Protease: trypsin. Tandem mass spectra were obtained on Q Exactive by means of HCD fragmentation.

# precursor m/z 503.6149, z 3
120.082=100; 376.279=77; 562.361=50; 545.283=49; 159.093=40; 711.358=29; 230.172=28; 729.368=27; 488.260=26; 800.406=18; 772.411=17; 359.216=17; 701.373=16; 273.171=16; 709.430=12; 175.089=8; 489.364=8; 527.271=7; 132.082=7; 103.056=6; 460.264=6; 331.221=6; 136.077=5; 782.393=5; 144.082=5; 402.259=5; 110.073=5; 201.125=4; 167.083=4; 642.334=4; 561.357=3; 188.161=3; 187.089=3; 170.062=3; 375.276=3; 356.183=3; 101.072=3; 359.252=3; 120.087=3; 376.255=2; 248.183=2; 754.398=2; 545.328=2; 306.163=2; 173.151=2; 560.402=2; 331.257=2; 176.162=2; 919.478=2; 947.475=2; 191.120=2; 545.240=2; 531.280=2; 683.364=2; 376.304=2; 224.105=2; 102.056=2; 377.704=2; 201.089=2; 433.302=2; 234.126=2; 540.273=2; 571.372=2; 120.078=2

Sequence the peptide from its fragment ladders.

The precursor has m/z 503.6149 and charge 3+, which gives a neutral mass of 1507.823 Da.

With water plus a proton (19.018) as the starting point, the y ladder from the C-terminus reads:
y1 376.279: +357.261 = K(+229.16)
y2 562.361: +186.082 = W
y3 709.430: +147.069 = F
From the end of the y ladder to the whole peptide (MH+): 799.40 = residues left unassigned

b ladder, read from the N-terminal end, beginning with a proton (1.007):
b1 359.216: +358.209 = E with the terminal +229.16
b2 488.260: +129.044 = E
b3 545.283: +57.023 = G
b4 642.334: +97.051 = P
b5 729.368: +87.034 = S
b6 800.406: +71.038 = A
b7 947.475: +147.069 = F
What remains between the final b ion and the whole peptide (MH+, less water)? 543.34 = maybe K(+229.16) + W; order not shown

Peptide matched to the spectrum: [+229.1629]-EEGPSAFWK[+229.1629], computed mass 1507.808 Da.

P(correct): 99%
Fragment assignments: y1 376.279 | y2 562.361 | y3 709.430 | b1 359.216 | b2 488.260 | b3 545.283 | b4 642.334 | b5 729.368 | b6 800.406 | b7 947.475 | y1-NH3 359.252 | y2-NH3 545.328 | y2-NH3^2 273.171 | b3-H2O 527.271 | b5-H2O 711.358 | b6-H2O 782.393 | a1 331.221 | a2 460.264 | a5 701.373 | a6 772.411 | a7 919.478 | immonium E 102.056 | immonium F 120.082 | immonium W 159.093 | tag ion 230.172